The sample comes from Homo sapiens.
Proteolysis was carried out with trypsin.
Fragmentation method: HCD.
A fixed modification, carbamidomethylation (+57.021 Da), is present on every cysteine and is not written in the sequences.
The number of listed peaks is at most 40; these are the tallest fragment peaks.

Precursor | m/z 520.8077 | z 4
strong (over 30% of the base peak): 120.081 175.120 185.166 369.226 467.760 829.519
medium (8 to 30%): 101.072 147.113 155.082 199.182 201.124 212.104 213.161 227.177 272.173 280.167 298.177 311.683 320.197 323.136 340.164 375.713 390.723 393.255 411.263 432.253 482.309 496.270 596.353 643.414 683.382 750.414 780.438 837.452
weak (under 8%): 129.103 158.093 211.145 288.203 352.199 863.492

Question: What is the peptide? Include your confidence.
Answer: PLSIPNQLLLGPGPSNLPPR (near certain, 99%)

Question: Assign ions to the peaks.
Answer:
* 101.072 = immonium Q
* 155.082 = int(GP)
* 158.093 = y1-NH3
* 175.120 = y1
* 199.182 = int(LL-CO)
* 201.124 = int(LS)
* 211.145 = b2
* 212.104 = int(PN)
* 227.177 = int(LL)
* 272.173 = y2
* 280.167 = b3-H2O
* 298.177 = b3
* 340.164 = int(PNQ)
* 352.199 = y3-NH3
* 369.226 = y3
* 390.723 = y7^2
* 393.255 = b4-H2O
* 411.263 = b4
* 467.760 = y9^2
* 482.309 = y4
* 496.270 = y10^2
* 596.353 = y5
* 683.382 = y6
* 750.414 = b7
* 780.438 = y7
* 837.452 = y8
* 863.492 = b8